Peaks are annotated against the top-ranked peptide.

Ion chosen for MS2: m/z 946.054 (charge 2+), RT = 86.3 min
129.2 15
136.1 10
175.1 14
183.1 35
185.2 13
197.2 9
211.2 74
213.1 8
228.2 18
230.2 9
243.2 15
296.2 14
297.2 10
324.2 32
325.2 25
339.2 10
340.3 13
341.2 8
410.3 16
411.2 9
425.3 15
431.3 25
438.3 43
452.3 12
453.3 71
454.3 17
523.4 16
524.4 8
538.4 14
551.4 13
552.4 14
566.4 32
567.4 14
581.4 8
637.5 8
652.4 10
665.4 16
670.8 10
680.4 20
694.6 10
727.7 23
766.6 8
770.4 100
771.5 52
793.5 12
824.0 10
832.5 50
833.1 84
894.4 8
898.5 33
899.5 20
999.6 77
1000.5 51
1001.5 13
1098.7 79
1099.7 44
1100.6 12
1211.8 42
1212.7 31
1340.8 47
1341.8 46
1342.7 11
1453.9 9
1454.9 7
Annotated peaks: 175.1 y1+ +R; 431.3 y5+; 770.4 y8+ +PIE; 898.5 y9+ +K; 999.6 y10+ +T; 1098.7 y11+ +V; 1211.8 y12+ +I; 1340.8 y13+ +E; 670.8 y13++; 1453.9 y14+ +I; 727.7 y14++; 832.5 y16++ +PL; 129.2 b2+ +AG; 228.2 b3+ +V; 325.2 b4+ +P; 438.3 b5+ +L; 551.4 b6+ +I; 680.4 b7+ +E; 793.5 b8+ +I; 410.3 a5+; 523.4 a6+; 652.4 a7+; 771.5 y8+ M+1; 899.5 y9+ M+1; 1000.5 y10+ M+1; 1099.7 y11+ M+1; 1212.7 y12+ M+1; 1341.8 y13+ M+1; 1454.9 y14+ M+1
Call: AGVPLIEIVTKPIEGAGAR, high, 99%
Mods: none
Molecular formula: C85H147N23O25
Calculated monoisotopic mass: 1890.0938 Da
Backbone bonds with an ion: 12 of 18

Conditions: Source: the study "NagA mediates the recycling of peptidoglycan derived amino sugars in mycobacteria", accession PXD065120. The sample was sourced from Mycolicibacterium smegmatis. Conditions of this sample: material: whole cells; medium: Middlebrook 7H9; time: mid-exponential phase (OD600 0.8); genotype: wild type. Proteolytic enzyme: trypsin. Measurements were performed with Orbitrap Fusion as the instrument. Fragment m/z values are accurate only to about 0.5.